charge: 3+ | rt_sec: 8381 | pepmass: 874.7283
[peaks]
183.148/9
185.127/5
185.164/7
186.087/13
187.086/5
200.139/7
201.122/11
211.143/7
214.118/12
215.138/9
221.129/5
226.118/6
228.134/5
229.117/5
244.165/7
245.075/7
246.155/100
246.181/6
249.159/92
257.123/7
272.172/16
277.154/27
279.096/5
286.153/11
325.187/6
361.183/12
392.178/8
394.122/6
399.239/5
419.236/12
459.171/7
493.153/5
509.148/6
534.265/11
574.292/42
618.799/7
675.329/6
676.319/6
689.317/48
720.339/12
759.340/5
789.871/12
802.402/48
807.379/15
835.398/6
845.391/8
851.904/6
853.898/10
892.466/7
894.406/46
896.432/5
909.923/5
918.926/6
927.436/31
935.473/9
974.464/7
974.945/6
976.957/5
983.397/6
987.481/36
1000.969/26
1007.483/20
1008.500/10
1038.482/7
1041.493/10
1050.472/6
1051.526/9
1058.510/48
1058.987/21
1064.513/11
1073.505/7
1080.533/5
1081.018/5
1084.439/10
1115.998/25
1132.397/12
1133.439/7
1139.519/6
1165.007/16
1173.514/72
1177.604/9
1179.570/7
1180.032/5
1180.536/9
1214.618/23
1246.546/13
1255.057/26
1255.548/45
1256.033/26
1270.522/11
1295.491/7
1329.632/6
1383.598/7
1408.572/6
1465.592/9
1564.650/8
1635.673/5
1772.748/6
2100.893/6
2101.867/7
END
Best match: IYDDDFFQNLDGVANALDNVDAR with a sodium ion in place of a proton (+21.982 Da); the site is not settled
P(correct): 90%
Protein: Ubiquitin-like modifier-activating enzyme 1 (UBA1, P22314)
Residues: 559-581
Species: Homo sapiens
Annotation: 185.13 is int. AL | 186.09 is int. AN | 200.14 is int. NL-CO | 201.12 is int. LD-CO | 214.12 is int. NV | 228.13 is int. NL | 229.12 is int. LD | 246.16 is y2 | 249.16 is a2 | 257.12 is int. ANA | 277.15 is b2 | 279.10 is int. YD | 361.18 is y3 | 392.18 is b3 | 394.12 is int. YDD | 493.15 is int. DDDF | 509.15 is int. YDDD | 574.29 is y5 | 676.32 is y13++ | 689.32 is y6 | 789.87 is y15++ | 802.40 is y7 | 845.39 is y16-NH3++ | 853.90 is y16++ | 918.93 is y17-NH3++ | 927.44 is y17++ | 987.48 is y9 | 1000.97 is y18++ | 1041.49 is y10-NH3 | 1058.51 is y10 | 1116.00 is y20++ | 1165.01 is y21-NH3++ | 1173.51 is y21++ | 1214.62 is y12 | 1246.55 is y22-NH3++ | 1255.06 is y22++ | 1255.55 is y22++ iso1 | 1408.57 is b11 | 1465.59 is b12 | 1564.65 is b13 | 1635.67 is b14

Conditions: Species in the dataset: Homo sapiens and Mus musculus. Protease: trypsin. Instrument for these spectra: Q Exactive.